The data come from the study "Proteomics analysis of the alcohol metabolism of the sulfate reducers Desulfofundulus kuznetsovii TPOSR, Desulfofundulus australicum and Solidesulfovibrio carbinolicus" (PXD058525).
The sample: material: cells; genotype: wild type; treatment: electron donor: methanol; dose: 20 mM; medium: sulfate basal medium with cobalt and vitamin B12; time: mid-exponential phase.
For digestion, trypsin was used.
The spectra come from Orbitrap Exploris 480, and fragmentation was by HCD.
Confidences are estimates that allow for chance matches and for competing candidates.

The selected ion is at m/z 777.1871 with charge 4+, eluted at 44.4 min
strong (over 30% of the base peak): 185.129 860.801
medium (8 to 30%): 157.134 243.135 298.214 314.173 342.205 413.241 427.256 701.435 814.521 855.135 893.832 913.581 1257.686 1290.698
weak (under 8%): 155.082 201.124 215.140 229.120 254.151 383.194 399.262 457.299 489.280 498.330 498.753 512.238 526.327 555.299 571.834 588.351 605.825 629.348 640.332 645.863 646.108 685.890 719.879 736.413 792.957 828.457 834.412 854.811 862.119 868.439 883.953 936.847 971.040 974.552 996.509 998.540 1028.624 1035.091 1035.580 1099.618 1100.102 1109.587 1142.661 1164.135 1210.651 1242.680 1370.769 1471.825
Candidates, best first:
1. IALEVPGVEEKDIQITLDNDVLLVRGEK (confidence 99%)
Modifications: none | Intensity explained: 83% | Backbone bonds with an ion: 20 of 27 | Source protein: Hsp20/alpha crystallin family protein (C3Y92_06030, A0A4V0YQM5) | Location: 95-122 | Observed mass: 3104.719 Da
Interpreted peaks:
y4 489.280
y5 588.351
y6 701.435
y7 814.521
y8 913.581
y8 2+ 457.299
y9 1028.624
y10 1142.661
y10 2+ 571.834
y11 1257.686
y11 2+ 629.348
y12 1370.769
y12 2+ 685.890
y13 1471.825
y13 2+ 736.413
y14 2+ 792.957
y17 2+ 971.040
y18 2+ 1035.091
y19 2+ 1099.618
y20 2+ 1164.135
y22 3+ 828.457
y23 2+ 1290.698
y23 3+ 860.801
y24 3+ 893.832
y25 3+ 936.847
y26 3+ 974.552
b2 185.129
b3 298.214
b4 427.256
b5 526.327
a2 157.134
a4 399.262
a5 498.330
int PG 155.082
int EV-CO 201.124
int IT 215.140
int EV 229.120
int LE 243.135
int VPG 254.151
int ALE 314.173
int LEV 342.205
int EVPG 383.194
int ALEV 413.241
int PGVEE 512.238
int PGVEEK 640.332